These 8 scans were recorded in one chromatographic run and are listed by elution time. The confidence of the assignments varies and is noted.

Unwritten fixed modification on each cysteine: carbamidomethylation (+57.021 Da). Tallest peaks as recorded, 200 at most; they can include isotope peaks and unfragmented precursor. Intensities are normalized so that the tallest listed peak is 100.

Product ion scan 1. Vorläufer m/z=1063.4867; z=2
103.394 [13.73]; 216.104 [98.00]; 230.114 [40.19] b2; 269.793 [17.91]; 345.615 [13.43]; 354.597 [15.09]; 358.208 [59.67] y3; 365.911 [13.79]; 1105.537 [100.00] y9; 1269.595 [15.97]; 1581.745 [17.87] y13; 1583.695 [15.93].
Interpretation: TQNAEAQNYPFCTIEPNK picked at isotope +1
Confidence: 0.60
Close rivals: something else, 0.40
Measured neutral mass: 2124.959 Da (M+1 peak)

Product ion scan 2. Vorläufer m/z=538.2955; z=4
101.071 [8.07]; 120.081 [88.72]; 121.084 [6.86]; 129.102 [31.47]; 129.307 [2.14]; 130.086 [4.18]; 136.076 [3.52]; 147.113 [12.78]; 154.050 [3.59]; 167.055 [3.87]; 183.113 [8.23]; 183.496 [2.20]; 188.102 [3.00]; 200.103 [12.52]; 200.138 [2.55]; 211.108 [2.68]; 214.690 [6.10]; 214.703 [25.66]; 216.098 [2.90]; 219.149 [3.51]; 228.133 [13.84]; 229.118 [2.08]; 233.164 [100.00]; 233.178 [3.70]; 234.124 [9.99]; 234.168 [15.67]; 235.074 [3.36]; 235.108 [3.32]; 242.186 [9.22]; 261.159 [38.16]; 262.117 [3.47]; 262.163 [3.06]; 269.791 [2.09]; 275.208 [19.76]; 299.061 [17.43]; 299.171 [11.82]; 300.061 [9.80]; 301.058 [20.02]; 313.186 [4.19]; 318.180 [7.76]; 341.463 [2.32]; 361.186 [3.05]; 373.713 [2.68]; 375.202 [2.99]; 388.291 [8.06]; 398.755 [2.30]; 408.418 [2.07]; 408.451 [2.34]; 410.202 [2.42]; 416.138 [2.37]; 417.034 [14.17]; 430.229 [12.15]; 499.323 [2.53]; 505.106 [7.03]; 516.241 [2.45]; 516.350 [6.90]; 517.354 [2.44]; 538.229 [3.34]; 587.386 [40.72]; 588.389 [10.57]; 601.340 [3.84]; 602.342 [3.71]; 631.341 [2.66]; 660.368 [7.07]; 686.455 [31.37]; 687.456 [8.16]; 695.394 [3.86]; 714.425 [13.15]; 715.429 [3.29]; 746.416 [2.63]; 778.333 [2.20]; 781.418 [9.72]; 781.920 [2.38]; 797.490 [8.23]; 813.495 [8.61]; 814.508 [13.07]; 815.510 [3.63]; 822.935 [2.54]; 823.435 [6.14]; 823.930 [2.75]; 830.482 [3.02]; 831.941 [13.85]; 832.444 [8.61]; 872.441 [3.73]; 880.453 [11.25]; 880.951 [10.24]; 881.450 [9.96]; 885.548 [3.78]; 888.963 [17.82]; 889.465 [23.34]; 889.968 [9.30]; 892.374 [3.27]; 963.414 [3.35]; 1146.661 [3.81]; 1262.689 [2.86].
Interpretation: no peptide assigned
Measured neutral mass: 2149.153 Da

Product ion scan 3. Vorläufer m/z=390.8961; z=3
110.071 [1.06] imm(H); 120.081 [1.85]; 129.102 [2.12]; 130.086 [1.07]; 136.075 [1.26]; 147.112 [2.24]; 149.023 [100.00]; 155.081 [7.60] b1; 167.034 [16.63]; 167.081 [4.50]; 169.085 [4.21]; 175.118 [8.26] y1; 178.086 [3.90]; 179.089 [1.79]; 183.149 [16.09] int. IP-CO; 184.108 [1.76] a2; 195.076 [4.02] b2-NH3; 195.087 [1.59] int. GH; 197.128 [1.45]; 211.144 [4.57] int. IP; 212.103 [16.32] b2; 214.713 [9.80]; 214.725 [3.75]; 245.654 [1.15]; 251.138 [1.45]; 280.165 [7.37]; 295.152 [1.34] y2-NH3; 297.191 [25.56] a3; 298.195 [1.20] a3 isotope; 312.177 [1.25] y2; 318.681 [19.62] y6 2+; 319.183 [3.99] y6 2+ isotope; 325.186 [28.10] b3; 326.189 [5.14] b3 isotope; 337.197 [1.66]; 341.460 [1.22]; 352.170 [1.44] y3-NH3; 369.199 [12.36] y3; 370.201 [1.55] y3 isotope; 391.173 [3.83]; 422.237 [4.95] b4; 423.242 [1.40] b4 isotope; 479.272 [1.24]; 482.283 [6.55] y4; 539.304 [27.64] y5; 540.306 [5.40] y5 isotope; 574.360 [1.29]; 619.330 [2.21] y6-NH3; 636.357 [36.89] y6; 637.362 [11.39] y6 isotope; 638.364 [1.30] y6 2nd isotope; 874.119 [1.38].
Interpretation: [Delta:H(2)C(2)]-QGIPIPGIGHR
Confidence: 0.90
Matched intensity: 60%; Measured neutral mass: 1169.666 Da

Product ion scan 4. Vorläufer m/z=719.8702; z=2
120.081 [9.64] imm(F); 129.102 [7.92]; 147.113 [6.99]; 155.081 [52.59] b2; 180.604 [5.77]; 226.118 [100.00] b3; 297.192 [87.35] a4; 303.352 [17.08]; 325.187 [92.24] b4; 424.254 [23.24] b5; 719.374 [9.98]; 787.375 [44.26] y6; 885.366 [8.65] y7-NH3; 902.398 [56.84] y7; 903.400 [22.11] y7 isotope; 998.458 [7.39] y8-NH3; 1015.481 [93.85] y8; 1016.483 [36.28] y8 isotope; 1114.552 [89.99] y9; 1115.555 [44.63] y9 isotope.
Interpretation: [Delta:H(2)C(2)]-AGAVVIDNTSYFR
Confidence: 0.85
Close rivals: something else, 0.15
Matched intensity: 94%; Measured neutral mass: 1437.726 Da

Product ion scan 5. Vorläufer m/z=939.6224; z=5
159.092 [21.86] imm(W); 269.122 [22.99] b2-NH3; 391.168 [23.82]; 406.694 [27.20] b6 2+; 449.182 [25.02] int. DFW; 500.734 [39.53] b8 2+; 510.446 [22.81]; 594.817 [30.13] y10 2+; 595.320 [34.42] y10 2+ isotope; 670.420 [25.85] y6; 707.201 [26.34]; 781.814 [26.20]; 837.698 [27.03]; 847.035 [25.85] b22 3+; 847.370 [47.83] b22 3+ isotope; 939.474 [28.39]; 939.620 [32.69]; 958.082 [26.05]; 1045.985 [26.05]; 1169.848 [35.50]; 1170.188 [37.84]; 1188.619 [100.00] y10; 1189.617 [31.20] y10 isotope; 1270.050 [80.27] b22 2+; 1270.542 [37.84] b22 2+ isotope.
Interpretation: ERFNQHTSWPVQAGHGCIGCSEPDFWDSM[Oxidation]APYEEPLANKK picked at isotope +2
Confidence: 0.60
Close rivals: something else, 0.40
Measured neutral mass: 4693.076 Da (M+2 peak)

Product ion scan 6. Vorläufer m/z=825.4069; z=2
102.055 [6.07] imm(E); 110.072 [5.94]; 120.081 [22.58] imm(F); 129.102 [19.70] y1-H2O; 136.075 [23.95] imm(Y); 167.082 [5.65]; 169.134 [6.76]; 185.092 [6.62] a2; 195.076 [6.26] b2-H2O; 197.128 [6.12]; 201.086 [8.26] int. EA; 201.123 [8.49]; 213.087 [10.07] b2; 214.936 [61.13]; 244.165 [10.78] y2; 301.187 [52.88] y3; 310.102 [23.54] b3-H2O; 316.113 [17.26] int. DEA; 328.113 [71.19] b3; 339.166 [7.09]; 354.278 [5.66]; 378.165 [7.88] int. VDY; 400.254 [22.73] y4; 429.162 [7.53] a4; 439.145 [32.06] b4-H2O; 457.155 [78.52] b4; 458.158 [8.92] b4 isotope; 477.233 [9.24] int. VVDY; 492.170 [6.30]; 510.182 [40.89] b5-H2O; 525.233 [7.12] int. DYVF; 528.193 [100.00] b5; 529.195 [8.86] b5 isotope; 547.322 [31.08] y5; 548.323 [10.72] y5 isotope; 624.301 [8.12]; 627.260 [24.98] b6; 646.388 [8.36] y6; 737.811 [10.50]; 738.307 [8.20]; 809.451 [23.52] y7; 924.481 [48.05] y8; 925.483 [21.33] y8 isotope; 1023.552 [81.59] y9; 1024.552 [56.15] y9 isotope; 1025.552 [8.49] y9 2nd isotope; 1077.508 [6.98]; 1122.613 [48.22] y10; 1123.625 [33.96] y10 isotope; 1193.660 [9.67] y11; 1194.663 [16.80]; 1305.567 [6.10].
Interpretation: [Delta:H(2)C(2)]-EGDEAVVDYVFVGPK
Confidence: 0.80
Close rivals: something else, 0.20
Measured neutral mass: 1648.799 Da

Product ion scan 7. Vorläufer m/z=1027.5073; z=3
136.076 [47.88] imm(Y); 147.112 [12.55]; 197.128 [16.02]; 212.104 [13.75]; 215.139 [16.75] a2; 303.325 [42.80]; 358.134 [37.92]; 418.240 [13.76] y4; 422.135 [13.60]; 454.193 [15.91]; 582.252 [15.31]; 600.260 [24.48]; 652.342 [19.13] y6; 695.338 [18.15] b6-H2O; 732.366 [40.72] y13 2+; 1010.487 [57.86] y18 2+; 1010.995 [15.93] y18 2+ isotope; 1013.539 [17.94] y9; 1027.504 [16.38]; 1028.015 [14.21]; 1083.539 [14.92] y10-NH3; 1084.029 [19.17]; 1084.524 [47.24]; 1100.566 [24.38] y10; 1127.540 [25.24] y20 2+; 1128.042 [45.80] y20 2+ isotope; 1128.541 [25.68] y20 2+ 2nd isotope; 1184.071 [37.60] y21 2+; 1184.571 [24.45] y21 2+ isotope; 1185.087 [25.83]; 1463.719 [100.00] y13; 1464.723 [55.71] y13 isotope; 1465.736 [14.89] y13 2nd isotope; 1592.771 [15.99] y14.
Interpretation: EINEQVLSFGEIQEPHESFTIAYGSVR picked at isotope +1
Confidence: 0.90
Matched intensity: 67%; Measured neutral mass: 3079.500 Da (M+1 peak)

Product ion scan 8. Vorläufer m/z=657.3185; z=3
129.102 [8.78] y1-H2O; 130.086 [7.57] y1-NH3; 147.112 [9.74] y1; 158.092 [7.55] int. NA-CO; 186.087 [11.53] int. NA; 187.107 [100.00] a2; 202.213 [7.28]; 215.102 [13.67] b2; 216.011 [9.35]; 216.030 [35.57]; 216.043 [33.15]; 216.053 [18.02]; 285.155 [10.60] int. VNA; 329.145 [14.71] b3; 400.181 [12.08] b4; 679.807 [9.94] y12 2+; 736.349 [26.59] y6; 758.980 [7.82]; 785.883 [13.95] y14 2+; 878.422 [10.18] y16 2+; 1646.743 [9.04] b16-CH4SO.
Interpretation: DVNAVIDATIEAM[Oxidation]EEALK, carrying a sodium ion in place of a proton (+21.982 Da) at an undetermined site
Confidence: 0.40
Close rivals: something else, 0.60
Measured neutral mass: 1968.934 Da

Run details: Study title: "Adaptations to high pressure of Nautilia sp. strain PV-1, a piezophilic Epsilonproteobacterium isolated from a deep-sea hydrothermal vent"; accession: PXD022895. Source organism: Nautilia sp. PV-1. The study examines how hydrostatic pressure affects protein expression in a piezophilic, thermophilic, chemolithoautotrophic deep-sea vent bacterium. Cells were grown in a high-pressure continuous culture at high pressure (20 MPa) and low pressure, and in low-pressure batch culture, and compared by label-free spectral-counting proteomics with two biological and two technical replicates. Sample conditions: strain: PV-1; material: cells; genome: NZ_CP026530. For digestion, trypsin was used. MS used: Q Exactive HF.